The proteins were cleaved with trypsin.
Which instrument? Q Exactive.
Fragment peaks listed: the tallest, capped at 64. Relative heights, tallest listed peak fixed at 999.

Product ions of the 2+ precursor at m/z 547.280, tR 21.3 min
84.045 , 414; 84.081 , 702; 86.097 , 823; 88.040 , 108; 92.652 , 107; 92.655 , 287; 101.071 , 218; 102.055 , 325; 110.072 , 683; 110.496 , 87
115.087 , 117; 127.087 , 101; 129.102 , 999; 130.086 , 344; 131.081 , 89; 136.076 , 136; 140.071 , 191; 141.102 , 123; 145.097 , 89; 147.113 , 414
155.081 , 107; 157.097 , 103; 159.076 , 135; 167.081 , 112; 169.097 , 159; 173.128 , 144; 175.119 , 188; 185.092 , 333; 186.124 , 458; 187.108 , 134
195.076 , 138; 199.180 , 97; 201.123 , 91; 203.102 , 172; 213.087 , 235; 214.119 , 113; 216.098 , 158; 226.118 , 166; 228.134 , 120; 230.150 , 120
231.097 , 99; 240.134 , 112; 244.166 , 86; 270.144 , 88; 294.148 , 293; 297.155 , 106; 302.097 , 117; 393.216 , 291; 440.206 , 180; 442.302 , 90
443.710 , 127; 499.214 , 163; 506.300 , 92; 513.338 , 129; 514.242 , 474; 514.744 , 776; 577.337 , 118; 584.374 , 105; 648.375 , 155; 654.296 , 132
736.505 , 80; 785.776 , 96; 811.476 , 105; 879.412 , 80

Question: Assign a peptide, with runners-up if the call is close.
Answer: ETTNAAIVM(ox)K, probability 99%

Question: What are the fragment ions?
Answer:
| m/z | ion |
|---|---|
| 129.102 | y1-H2O |
| 86.097 | Imm-L/I |
| 84.081 | Imm-K-NH3 |
| 84.045 | Imm-E-H2O |
| 147.113 | y1 |
| 130.086 | y1-NH3 |
| 102.055 | a1 |
| 294.148 | y2 |
| 393.216 | y3 |
| 213.087 | b2-H2O |
| 203.102 | a2 |
| 499.214 | b5-H2O |
| 648.375 | y6 |
| 513.338 | y5-CH4SO |
| 230.150 | y2-CH4SO |
| 577.337 | y5 |
| 584.374 | y6-CH4SO |
| 231.097 | b2 |
| 506.300 | y4 |
| 442.302 | y4-CH4SO |

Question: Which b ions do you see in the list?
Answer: b2.

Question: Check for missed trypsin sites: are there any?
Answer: Count: 0.

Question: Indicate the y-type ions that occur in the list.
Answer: y1, y2, y3, y4, y5 and y6.

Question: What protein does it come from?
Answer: Glia maturation factor (gmfg, A0A671UPP9), residues 14 to 23.